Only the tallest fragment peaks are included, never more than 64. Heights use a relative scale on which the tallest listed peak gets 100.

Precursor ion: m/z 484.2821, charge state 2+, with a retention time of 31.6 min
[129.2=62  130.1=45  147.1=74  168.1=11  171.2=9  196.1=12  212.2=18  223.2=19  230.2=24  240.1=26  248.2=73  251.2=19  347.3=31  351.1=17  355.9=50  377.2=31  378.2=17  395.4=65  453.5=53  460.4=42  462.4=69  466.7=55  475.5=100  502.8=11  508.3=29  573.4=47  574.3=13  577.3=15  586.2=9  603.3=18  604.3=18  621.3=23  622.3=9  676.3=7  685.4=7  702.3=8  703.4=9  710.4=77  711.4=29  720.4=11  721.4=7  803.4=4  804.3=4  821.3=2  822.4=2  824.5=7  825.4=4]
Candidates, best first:
#1 [+42.0106]-TNHIIVTK | 80%
Neutral mass: 966.550 Da
Ion assignments: {"y1-H2O": 129.2, "y1": 147.1, "a2 or y2-H2O": 230.2, "b2-H2O": 240.1, "y2": 248.2, "y3": 347.3, "y6^2+": 355.9, "b3-H2O": 377.2, "y4": 460.4, "p-H2O^2+": 475.5, "b4": 508.3, "y5": 573.4, "y5 isotope": 574.3, "b5-H2O": 603.3, "b5": 621.3, "b5 isotope": 622.3, "b6-H2O": 702.3, "b6-NH3": 703.4, "y6": 710.4, "y6 isotope": 711.4, "b6": 720.4, "b7-H2O": 803.4, "b7-NH3": 804.3, "b7": 821.3, "y7": 824.5, "y7 isotope": 825.4}

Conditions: Sample from Danio rerio. Sample details: material: extracellular vesicles. Digested with trypsin. Which instrument and fragmentation? LTQ Orbitrap and HCD. The fragment scans are low resolution (about ±0.5 m/z).